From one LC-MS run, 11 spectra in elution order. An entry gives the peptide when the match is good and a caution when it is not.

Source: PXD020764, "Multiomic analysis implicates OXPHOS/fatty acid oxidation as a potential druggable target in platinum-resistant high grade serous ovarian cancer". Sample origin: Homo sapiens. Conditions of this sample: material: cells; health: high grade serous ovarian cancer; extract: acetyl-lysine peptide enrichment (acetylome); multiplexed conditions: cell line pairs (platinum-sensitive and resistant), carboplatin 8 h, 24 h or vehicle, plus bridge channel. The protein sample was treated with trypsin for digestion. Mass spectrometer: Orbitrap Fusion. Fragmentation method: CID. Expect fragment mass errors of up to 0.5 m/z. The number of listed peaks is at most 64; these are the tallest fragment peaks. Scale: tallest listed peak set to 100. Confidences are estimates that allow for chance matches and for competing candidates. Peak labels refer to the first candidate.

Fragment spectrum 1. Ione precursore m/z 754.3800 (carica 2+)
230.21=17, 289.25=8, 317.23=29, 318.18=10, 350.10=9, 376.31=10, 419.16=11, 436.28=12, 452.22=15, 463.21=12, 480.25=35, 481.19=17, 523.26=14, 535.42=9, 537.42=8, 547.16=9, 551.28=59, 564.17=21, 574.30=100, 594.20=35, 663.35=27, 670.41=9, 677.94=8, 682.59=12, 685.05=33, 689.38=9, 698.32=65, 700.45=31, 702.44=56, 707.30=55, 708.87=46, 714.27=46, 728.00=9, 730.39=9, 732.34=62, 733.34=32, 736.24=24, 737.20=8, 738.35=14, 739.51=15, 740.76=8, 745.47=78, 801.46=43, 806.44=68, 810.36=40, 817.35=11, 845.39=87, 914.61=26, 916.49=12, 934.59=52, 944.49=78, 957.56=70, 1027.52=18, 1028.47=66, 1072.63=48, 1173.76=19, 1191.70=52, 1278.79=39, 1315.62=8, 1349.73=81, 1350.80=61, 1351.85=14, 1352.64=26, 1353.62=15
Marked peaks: 436.28 y3; 564.17 y4; 663.35 y5; 810.36 y6; 957.56 y7; 1028.47 y8; 1191.70 y9; 317.23 b1; 480.25 b2; 551.28 b3; 698.32 b4; 845.39 b5; 944.49 b6; 1072.63 b7; 419.16 y3-NH3; 547.16 y4-NH3; 463.21 b2-NH3; 1315.62 b9-H2O; 289.25 a1; 452.22 a2; 523.26 a3; 670.41 a4; 916.49 a6; 745.47 precursor-H2O++
Candidates:
  [+229.1629]-SYAFFVQTC[+57.0215]R, 0.99
Mods: a TMT 6/10/11-plex tag on the N-terminus and carbamidomethylation on C9

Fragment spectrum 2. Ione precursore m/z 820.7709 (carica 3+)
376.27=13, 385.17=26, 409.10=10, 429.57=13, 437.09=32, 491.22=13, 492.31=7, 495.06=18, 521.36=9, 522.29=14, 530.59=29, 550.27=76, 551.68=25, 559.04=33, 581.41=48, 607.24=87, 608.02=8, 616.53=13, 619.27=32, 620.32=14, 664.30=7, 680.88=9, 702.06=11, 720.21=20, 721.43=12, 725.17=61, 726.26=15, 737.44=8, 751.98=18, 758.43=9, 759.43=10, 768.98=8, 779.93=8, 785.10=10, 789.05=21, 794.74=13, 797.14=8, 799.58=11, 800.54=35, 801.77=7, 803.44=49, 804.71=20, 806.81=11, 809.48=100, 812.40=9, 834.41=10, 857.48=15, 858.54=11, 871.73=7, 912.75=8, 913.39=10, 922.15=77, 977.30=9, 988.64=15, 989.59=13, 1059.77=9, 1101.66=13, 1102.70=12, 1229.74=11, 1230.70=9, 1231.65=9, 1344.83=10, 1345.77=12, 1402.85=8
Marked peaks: 376.27 y1; 491.22 y2; 619.27 y4; 720.21 y5; 834.41 y6; 559.04 y9++; 616.53 y10++; 758.43 b5; 857.48 b6; 988.64 b7; 495.06 b7++; 1101.66 b8; 1229.74 b9; 1344.83 b10; 620.32 y4 M+1; 858.54 b6 M+1; 1230.70 b9 M+1
Candidates:
  [+229.1629]-AGVK[+42.0106]MVMIQDGPQNTGADK[+229.1629], 0.99
Mods: a TMT 6/10/11-plex tag on the N-terminus, acetylation on K4 and a TMT 6/10/11-plex tag on K19 | From protein: Far upstream element-binding protein 1 (FUBP1, Q96AE4)

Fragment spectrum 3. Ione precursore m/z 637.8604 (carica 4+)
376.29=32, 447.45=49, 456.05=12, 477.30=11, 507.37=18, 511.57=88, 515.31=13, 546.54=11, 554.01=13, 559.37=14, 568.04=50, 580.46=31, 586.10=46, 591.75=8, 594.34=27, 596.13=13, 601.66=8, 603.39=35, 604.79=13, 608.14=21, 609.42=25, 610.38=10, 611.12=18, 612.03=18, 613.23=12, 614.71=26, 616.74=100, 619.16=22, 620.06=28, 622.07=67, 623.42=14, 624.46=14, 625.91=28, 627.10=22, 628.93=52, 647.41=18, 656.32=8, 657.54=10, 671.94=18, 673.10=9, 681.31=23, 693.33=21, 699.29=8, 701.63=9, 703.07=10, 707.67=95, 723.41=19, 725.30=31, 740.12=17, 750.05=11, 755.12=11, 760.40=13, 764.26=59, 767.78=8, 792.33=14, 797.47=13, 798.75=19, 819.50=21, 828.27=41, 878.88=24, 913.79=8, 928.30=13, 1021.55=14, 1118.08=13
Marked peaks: 376.29 y1; 507.37 y2; 693.33 y4; 792.33 y5; 671.94 y10++; 707.67 y11++; 764.26 y12++; 828.27 y13++; 594.34 b3; 723.41 b4; 447.45 b5++; 1021.55 b6; 511.57 b6++; 568.04 b7++; 603.39 b8++; 586.10 b13+++; 928.30 b14++
Candidates:
  [+229.1629]-HNLEK[+42.0106]QIATLHAQVADMK[+229.1629] as its M+1 isotope, 0.98
Mods: a TMT 6/10/11-plex tag on the N-terminus, acetylation on K5 and a TMT 6/10/11-plex tag on K18 | From protein: Myosin-9 (MYH9, P35579)

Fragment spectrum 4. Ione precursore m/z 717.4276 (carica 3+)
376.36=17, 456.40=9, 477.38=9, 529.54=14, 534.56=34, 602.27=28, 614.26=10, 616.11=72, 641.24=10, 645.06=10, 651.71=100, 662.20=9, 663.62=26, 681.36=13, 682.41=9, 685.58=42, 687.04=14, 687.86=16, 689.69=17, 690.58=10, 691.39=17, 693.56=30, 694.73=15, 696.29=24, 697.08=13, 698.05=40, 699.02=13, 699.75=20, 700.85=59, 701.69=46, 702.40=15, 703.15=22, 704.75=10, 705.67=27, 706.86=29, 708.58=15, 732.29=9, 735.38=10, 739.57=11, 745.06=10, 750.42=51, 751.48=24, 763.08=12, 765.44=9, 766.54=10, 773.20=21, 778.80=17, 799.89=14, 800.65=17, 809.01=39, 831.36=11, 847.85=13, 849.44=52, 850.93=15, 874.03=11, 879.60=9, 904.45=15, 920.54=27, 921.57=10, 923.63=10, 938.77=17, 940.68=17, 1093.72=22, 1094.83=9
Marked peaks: 376.36 y1; 477.38 y2; 534.56 y3; 663.62 y4; 750.42 y5; 849.44 y6; 920.54 y7; 529.54 y8++; 904.45 y15++; 456.40 b2; 739.57 b5; 923.63 b7; 1093.72 b8; 616.11 b9++; 651.71 b10++; 700.85 b11++; 809.01 b13++; 751.48 y5 M+1; 921.57 y7 M+1; 1094.83 b8 M+1
Candidates:
  [+229.1629]-LLPGELAK[+42.0106]HAVSEGTK[+229.1629], 0.99
Mods: a TMT 6/10/11-plex tag on the N-terminus, acetylation on K8 and a TMT 6/10/11-plex tag on K16

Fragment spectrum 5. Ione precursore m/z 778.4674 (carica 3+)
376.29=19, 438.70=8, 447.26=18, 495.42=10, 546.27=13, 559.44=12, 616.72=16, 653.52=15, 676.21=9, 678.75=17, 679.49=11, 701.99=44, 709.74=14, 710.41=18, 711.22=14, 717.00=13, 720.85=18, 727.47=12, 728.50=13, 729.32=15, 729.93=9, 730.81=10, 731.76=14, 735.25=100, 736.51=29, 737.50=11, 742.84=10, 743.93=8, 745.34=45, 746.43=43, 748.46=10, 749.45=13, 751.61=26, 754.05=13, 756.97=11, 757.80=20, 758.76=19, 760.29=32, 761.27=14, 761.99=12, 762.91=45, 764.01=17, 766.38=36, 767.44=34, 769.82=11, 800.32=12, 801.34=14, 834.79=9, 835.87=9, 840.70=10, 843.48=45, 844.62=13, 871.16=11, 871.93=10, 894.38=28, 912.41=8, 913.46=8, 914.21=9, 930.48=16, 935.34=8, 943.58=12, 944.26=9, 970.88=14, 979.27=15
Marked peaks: 376.29 y1; 447.26 y2; 546.27 y3; 746.43 y5; 843.48 y6; 930.48 y7; 495.42 b6++; 559.44 b7++; 701.99 b10++; 745.34 b11++; 943.58 b15++; 979.27 b16++; 844.62 y6 M+1
Candidates:
  [+229.1629]-ILHK[+42.0106]LLQNGNSPAEVAK[+229.1629] as its M+1 isotope, 0.99
Mods: a TMT 6/10/11-plex tag on the N-terminus, acetylation on K4 and a TMT 6/10/11-plex tag on K17 | From protein: Nuclear receptor coactivator 3 (NCOA3, Q9Y6Q9)

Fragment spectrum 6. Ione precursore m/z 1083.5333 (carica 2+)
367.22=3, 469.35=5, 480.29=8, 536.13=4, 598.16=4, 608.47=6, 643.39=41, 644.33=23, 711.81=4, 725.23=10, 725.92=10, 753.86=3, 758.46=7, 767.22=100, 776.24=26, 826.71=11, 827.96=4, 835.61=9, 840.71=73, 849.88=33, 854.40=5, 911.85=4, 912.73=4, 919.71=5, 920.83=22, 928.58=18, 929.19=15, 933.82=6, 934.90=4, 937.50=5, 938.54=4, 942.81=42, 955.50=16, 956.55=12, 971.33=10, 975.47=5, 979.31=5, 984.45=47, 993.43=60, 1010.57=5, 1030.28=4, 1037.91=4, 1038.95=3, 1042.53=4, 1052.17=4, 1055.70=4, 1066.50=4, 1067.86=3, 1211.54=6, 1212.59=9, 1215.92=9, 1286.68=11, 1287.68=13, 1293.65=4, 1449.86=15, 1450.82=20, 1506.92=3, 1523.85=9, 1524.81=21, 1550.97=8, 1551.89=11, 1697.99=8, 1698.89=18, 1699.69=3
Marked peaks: 469.35 y3; 1211.54 y9; 1523.85 y12; 367.22 b1; 480.29 b2; 643.39 b3; 854.40 b5; 955.50 b6; 1286.68 b9; 1449.86 b10; 1550.97 b11; 776.24 b11++; 1697.99 b12; 849.88 b12++; 942.81 b13++; 993.43 b14++; 598.16 y4-H2O; 937.50 b6-H2O
Candidates:
  [+229.1629]-HLYPNTPYAYTFWTY, 0.99
Mods: a TMT 6/10/11-plex tag on the N-terminus | From protein: DNA repair nuclease/redox regulator APEX1 (APEX1, P27695)

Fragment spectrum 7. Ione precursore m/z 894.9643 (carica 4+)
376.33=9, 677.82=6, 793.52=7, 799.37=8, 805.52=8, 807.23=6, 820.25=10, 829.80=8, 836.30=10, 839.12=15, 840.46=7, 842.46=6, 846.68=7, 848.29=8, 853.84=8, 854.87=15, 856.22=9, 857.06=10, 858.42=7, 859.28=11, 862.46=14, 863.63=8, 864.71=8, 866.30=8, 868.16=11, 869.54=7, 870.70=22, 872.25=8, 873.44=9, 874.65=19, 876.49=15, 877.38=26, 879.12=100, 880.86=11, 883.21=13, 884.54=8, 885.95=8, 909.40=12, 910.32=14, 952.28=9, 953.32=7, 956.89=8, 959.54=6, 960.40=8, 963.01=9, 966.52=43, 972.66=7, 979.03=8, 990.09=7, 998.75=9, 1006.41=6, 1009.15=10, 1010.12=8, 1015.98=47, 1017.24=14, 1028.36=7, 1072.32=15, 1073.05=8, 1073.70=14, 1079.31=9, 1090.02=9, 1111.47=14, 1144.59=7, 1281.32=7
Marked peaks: 1073.70 y9; 1144.59 y10; 998.75 b6; 836.30 b12++; 909.40 b13++; 966.52 b14++; 1015.98 b15++; 1072.32 b16++
Candidates:
  [+229.1629]-WQNNLLPSRQFGFIVLTTSAGIM[+15.9949]DHEEAR as its M+1 isotope, 0.60
  other, 0.40

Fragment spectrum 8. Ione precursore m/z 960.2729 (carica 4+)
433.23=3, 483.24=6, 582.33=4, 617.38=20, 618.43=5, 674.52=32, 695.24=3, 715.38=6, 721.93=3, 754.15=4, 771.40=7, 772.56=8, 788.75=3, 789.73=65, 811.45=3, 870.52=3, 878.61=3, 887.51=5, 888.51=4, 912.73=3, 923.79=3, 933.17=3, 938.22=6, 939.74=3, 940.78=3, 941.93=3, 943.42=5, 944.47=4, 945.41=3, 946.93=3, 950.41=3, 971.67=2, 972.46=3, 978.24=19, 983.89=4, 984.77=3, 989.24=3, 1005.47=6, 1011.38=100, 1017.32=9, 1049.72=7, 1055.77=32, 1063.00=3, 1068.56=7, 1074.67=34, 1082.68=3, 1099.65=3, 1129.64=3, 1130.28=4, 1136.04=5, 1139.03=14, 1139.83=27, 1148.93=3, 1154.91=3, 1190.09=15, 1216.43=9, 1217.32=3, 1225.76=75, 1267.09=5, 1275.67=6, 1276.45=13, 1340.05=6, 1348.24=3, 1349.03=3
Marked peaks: 617.38 y4; 674.52 y5; 789.73 y6; 1082.68 b18++; 1139.03 b19++; 1190.09 b20++; 1340.05 b23++; 1017.32 b26+++; 1074.67 b28+++; 971.67 y8-H2O; 1216.43 b21-H2O++; 618.43 y4 M+1
Candidates:
  [+229.1629]-VIHDNFGIVEGLMTTVHAITATQK[+42.0106]TVDGPSGK[+229.1629] as its M+1 isotope, 0.98
Mods: a TMT 6/10/11-plex tag on the N-terminus, acetylation on K24 and a TMT 6/10/11-plex tag on K32 | From protein: Glyceraldehyde-3-phosphate dehydrogenase (GAPDH, P04406)

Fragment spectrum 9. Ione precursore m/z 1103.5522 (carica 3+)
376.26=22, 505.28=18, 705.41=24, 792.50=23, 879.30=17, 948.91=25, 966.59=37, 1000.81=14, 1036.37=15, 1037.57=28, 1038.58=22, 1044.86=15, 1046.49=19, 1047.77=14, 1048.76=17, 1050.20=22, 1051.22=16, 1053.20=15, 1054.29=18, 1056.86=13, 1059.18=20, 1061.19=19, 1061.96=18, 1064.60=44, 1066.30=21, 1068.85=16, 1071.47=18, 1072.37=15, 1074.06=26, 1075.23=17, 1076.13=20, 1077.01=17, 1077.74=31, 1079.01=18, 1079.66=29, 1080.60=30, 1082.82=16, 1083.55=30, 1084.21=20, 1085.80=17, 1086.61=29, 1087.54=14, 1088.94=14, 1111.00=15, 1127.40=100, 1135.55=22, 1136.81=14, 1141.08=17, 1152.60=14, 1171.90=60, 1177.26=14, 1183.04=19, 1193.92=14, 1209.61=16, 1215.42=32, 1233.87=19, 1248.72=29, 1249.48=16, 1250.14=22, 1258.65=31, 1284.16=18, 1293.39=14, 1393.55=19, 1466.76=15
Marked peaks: 376.26 y1; 505.28 y2; 705.41 y4; 792.50 y5; 966.59 y7; 1037.57 y8; 1209.61 y10; 1064.60 b6; 1135.55 b7; 1248.72 b8; 948.91 b13++; 1050.20 b15++; 1215.42 b19++; 1258.65 b20++; 1127.40 b17-H2O++ or b17-NH3++; 1171.90 b18++ or y20++; 1038.58 y8 M+1
Candidates:
  [+229.1629]-EK[+42.0106]LC[+57.0215]YVALDFEQEMATAASSSSLEK[+229.1629] as its M+1 isotope, 0.85
  [+229.1629]-EK[+42.0106]LC[+57.0215]YVALDFEQ[+0.9840]EMATAASSSSLEK[+229.1629], 0.15
Mods: a TMT 6/10/11-plex tag on the N-terminus, acetylation on K2, carbamidomethylation on C4 and a TMT 6/10/11-plex tag on K25

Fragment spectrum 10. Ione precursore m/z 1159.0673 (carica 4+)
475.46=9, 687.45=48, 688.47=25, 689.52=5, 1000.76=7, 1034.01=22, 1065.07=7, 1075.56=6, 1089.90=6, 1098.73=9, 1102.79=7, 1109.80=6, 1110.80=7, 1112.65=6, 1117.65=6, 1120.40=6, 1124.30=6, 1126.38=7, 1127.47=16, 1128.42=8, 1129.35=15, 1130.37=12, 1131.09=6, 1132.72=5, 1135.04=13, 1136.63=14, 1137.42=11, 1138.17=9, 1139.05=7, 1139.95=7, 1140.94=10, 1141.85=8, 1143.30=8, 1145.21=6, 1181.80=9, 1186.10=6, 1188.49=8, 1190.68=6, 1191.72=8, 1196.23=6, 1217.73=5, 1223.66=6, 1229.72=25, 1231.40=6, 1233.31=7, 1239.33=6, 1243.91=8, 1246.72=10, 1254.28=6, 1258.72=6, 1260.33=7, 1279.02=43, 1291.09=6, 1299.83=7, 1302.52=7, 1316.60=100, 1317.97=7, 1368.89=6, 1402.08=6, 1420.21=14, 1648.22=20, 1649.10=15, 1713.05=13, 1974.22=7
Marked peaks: 475.46 y2; 687.45 y4; 1316.60 y20++; 1368.89 b10; 1243.91 b19++; 1648.22 b27++; 1191.72 y8-H2O; 688.47 y4 M+1
Candidates:
  [+229.1629]-IPDPSTWN[+0.9840]LNPDASYVYYC[+57.0215]ANETVHGVEFDFIPDVK[+229.1629] as its M+1 isotope, 0.30
  [+229.1629]-IPDPSTWNLNPDASYVYYC[+57.0215]ANETVHGVEFDFIPDVK[+229.1629] as its M+2 isotope, 0.15
  [+229.1629]-IPDPSTWNLN[+0.9840]PDASYVYYC[+57.0215]ANETVHGVEFDFIPDVK[+229.1629] as its M+1 isotope, 0.15
  other, 0.40

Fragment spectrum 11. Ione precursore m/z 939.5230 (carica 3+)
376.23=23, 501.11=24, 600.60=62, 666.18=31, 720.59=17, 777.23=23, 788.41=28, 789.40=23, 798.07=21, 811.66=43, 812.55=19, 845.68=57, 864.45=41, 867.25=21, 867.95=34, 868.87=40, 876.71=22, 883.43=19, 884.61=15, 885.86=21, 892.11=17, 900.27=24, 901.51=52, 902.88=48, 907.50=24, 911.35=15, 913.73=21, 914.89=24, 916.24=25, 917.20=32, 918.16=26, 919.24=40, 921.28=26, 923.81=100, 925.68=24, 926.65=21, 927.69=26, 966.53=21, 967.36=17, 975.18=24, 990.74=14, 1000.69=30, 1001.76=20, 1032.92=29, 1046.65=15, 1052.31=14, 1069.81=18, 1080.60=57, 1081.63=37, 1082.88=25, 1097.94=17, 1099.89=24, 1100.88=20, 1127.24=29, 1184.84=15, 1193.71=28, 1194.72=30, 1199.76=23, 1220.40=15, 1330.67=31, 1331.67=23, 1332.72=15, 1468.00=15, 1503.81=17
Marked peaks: 666.18 y5; 867.25 y7; 966.53 y8; 1194.72 y10; 1503.81 y13; 1099.89 y20++; 788.41 b6; 901.51 b7; 1000.69 b8; 811.66 b14++; 867.95 b15++; 925.68 b16++; 975.18 b17++; 1184.84 b21++; 1199.76 b10 or y22++; 1001.76 b8 M+1
Candidates:
  [+229.1629]-STVTIGLVQALTAHLN[+0.9840]VNSFAC[+57.0215]LR as its M+1 isotope, 0.45
  [+229.1629]-STVTIGLVQALTAHLNVNSFAC[+57.0215]LR as its M+2 isotope, 0.40
From protein: Monofunctional C1-tetrahydrofolate synthase, mitochondrial (MTHFD1L, Q6UB35)